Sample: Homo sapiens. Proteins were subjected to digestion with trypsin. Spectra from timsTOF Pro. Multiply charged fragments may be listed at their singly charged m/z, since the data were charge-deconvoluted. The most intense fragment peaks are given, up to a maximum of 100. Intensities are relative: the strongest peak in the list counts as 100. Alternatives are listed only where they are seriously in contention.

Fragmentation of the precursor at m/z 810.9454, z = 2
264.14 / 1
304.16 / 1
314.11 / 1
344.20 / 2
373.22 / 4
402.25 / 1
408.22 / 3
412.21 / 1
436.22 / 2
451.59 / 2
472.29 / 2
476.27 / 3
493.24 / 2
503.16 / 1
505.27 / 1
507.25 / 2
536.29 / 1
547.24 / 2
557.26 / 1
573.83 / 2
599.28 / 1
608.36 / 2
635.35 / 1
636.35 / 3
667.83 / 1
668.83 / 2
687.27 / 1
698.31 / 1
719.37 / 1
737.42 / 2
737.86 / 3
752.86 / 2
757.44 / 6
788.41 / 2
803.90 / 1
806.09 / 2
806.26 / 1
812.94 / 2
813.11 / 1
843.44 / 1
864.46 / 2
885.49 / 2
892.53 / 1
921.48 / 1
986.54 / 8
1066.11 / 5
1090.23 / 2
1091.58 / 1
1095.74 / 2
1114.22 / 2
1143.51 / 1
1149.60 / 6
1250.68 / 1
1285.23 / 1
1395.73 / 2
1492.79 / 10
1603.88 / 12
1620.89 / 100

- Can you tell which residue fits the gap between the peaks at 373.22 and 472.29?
  Observed 99.07, residue mass 99.07, matched to valine (V).

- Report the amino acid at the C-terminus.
  It is arginine (R).

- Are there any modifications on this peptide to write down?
  No, nothing to report.

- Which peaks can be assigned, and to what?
  757.44 -> y(7); 885.49 -> y(8) +Q; 986.54 -> y(9) +T; 1149.60 -> y(10) +Y; 1395.73 -> y(12) +FV; 1492.79 -> y(13) +P; 373.22 -> b(3) +KPF; 472.29 -> b(4) +V; 635.35 -> b(5) +Y; 864.46 -> b(7) +TQ; 921.48 -> b(8) +G; 719.37 -> b(6)-NH3; 1620.89 -> precursor

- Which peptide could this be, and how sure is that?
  {"KPFVYTQGQAVLNR": "high"}

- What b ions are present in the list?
  b3, b4, b5, b7 and b8.

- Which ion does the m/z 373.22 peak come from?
  m/z 373.22: b(3), the first 3 residues (KPF), charge 1+.